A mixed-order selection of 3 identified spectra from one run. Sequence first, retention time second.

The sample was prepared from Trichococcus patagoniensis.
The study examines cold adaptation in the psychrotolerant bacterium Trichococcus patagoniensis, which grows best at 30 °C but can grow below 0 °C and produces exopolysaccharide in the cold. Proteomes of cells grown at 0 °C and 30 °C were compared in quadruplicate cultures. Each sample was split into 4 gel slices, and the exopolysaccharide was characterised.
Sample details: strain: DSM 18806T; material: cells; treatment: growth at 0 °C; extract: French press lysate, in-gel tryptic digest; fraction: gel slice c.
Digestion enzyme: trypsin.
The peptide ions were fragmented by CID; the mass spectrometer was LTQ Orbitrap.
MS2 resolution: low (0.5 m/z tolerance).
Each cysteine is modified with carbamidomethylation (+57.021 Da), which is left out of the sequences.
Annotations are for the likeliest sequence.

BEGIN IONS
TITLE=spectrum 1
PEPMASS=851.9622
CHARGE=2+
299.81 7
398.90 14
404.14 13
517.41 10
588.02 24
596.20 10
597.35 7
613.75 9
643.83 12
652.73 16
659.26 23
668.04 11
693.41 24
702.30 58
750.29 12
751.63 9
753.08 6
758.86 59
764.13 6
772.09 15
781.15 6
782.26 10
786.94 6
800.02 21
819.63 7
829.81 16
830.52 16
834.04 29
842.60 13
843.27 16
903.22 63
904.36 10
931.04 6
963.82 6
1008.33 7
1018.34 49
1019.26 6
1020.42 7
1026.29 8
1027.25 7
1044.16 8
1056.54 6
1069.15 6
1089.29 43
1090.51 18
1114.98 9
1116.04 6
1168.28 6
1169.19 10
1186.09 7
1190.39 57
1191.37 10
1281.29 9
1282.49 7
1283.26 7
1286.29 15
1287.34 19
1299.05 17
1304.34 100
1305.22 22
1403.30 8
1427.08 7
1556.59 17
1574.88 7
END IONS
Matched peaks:
ion	m/z
y3	404.14
y5	588.02
y6	659.26
y7	772.09
y8	903.22
y9	1018.34
y10	1089.29
y11	1190.39
y12	1304.34
y12^2	652.73
y13	1403.30
y13^2	702.30
y14^2	758.86
b3	299.81
b4	398.90
b8	800.02
b9	931.04
b10	1044.16
b12	1186.09
b15	1556.59
y12-17	1287.34
b7-17	668.04
b8-18	782.26
b10-18	1026.29
b12-18	1168.28
b12-17	1169.19
b13-18	1281.29
b6-18 or y11^2	596.20
prec-18^2	842.60
y8 iso1	904.36
y9 iso1	1019.26
y11 iso1	1191.37
y12 iso1	1305.22
Candidates, best first:
  GELVNTADMLAALKEK (99%)
tR = 40.0 min

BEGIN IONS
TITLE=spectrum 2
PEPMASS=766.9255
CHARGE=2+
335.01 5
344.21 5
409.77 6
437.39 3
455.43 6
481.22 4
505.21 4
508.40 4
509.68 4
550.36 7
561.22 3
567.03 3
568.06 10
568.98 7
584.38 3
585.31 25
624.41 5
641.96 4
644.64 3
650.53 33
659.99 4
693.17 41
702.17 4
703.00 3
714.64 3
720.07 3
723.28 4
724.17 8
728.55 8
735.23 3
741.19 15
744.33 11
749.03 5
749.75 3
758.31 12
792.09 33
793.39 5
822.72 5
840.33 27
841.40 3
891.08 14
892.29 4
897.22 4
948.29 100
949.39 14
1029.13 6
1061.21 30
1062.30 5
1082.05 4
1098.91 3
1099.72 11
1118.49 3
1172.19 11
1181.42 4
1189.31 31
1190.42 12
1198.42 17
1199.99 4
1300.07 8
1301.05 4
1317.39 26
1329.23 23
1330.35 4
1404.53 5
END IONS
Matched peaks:
ion	m/z
y3	335.01
y5	505.21
y7	693.17
y8	792.09
y9	891.08
y10	948.29
y11	1061.21
y12	1189.31
y13	1317.39
b5	585.31
b6	641.96
b7	741.19
b8	840.33
b9	897.22
b12	1198.42
b13	1329.23
b5-18	567.03
b5-17	568.06
b7-17	724.17
b12-17	1181.42
b8 iso1	841.40
y10 iso1	949.39
y11 iso1	1062.30
y12 iso1	1190.42
b13 iso1	1330.35
Candidates, best first:
  SKQQIGVVGMAVMGK (99%)
tR = 29.0 min

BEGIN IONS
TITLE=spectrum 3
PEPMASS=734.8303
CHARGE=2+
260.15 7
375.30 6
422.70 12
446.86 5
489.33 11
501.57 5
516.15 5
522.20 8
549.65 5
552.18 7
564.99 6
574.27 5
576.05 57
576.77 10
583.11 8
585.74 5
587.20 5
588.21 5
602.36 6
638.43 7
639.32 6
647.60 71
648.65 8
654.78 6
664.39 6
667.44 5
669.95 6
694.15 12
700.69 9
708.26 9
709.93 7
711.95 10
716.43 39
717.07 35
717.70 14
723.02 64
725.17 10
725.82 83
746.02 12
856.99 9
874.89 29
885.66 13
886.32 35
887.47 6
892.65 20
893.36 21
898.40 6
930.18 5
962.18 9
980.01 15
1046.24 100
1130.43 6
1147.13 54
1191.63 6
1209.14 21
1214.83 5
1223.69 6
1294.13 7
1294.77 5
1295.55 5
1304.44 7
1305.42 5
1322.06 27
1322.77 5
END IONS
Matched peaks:
ion	m/z
y2	260.15
y5	576.05
y6	723.02
y7	886.32
y8	1046.24
y9	1147.13
y9^2	574.27
y10^2	647.60
b4	422.70
b5	583.11
b6	746.02
b8	980.01
b10	1209.14
b11	1322.06
b5-18	564.99
b7-18	874.89
b8-18	962.18
b11-18	1304.44
prec-18^2	725.82
y7 iso1	887.47
b11-18 iso1	1305.42
Candidates, best first:
  SSFTCYFSNDLK (99%)
tR = 36.4 min